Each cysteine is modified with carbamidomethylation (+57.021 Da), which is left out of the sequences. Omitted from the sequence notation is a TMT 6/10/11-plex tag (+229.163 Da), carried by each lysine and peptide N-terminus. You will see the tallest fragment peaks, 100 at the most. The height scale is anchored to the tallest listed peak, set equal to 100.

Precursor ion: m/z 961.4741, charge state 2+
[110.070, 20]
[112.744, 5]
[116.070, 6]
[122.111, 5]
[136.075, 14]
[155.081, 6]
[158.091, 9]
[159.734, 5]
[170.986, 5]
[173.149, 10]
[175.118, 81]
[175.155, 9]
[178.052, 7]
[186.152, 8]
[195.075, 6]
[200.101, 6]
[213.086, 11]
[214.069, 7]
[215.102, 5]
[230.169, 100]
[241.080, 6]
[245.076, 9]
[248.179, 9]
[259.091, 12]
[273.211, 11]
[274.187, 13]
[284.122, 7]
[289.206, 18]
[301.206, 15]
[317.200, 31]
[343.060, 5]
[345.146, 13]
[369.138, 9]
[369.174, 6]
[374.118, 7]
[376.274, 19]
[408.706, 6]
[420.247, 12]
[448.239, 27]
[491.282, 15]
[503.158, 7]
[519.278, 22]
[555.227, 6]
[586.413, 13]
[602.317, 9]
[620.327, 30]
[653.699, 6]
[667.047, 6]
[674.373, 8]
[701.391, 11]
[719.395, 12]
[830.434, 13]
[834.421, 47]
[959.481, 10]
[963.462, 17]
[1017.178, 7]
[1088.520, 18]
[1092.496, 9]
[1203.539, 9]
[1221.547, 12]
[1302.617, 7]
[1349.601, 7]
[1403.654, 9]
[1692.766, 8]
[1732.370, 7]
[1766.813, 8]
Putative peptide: SMATVDEEEQAVLDR
Est. probability: 0.99
Alternative assignments: none close
Theoretical neutral mass: 1920.9302 Da
Precursor mass error: +1.8 ppm
Cleavages seen: 11 of 14
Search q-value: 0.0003
Source protein: NudC domain-containing protein 3 (NUDCD3, Q8IVD9)
Location: 293-307
Organism: Homo sapiens
Measured neutral mass: 1920.934 Da
Annotation:
whole tag: 230.169
y1: 175.118
b6: 834.421
b1: 317.200
b4: 620.327
b2: 448.239
b3: 519.278
a1: 289.206
y9: 1088.520
b7: 963.462
a3: 491.282
y7: 830.434
b9: 1221.547
a2: 420.247
int. EE: 259.091
b5: 719.395
y6: 701.391
y8: 959.481
y10: 1203.539
y1-NH3: 158.091
y12: 1403.654
b4-H2O: 602.317
b8: 1092.496
int. DE: 245.076
y11: 1302.617
b10: 1349.601
int. DEEE: 503.158
int. DEE: 374.118
int. EE-H2O: 241.080
int. QA: 200.101
int. VD: 215.102

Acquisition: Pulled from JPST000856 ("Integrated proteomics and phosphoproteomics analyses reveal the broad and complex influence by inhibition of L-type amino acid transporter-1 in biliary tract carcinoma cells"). Taxonomy: Homo sapiens. Cleaved with trypsin. Run on Q Exactive.